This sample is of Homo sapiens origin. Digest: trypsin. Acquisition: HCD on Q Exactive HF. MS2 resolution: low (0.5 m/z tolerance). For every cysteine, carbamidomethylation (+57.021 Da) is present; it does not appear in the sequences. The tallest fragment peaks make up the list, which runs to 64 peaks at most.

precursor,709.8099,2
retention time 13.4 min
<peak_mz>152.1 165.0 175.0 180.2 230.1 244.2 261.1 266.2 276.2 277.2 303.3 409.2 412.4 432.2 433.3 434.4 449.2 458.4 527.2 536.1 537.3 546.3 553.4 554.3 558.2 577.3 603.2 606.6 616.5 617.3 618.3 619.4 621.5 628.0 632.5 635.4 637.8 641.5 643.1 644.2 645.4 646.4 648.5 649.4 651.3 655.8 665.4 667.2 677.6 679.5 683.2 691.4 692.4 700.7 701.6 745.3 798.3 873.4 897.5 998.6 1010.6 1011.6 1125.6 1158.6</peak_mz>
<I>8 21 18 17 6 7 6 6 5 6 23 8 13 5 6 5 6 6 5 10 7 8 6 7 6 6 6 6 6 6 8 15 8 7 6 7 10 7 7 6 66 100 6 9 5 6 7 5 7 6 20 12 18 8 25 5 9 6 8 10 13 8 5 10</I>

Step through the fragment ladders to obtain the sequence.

Converting the precursor at m/z 709.8099 (2+) to neutral mass gives 1417.605 Da.

y series, C-terminal residue first, counted from water plus a proton (19.018):
y1 175.0: +156.0 = R
y2 303.3: +128.3 = K/Q
y4 546.3: +243.0 = a gap, perhaps D + K/Q, or E + N, or G + W, or R + S
y5 683.2: +136.9 = H
y6 798.3: +115.1 = D
y7 897.5: +99.2 = V
y8 998.6: +101.1 = T
y9 1158.6: +160.0 = C(+57.02)
Final y -> MH+: 260.0 = a gap, perhaps E + M, or F + L/I, or L/I + M(+15.99), or P + Y

b ladder (N-terminus first), start = proton (1.007):
b2 261.1: +260.1 = a gap, perhaps E + M, or F + L/I, or L/I + M(+15.99), or P + Y
b 873.4: +612.3 = a gap, not read here

These singly charged ions give only part of the sequence: (260.1 Da)CTVDH(243.0 Da)(K/Q)R.

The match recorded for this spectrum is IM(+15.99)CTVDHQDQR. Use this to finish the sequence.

The gap of 260.1 is IM(+15.99), calculated 260.119.
The gap of 243.0 is QD, calculated 243.086.
Peptide mass: 1417.608 Da (calculated).

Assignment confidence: 0.99
Matched peaks: 175.0 [y(1)+], 261.1 [b(2)+], 303.3 [y(2)+], 546.3 [y(4)+], 603.2 [b(5)-H2O+], 665.4 [y(5)-H2O+], 683.2 [y(5)+], 798.3 [y(6)+], 873.4 [b(7)+], 897.5 [y(7)+], 998.6 [y(8)+], 1158.6 [y(9)+]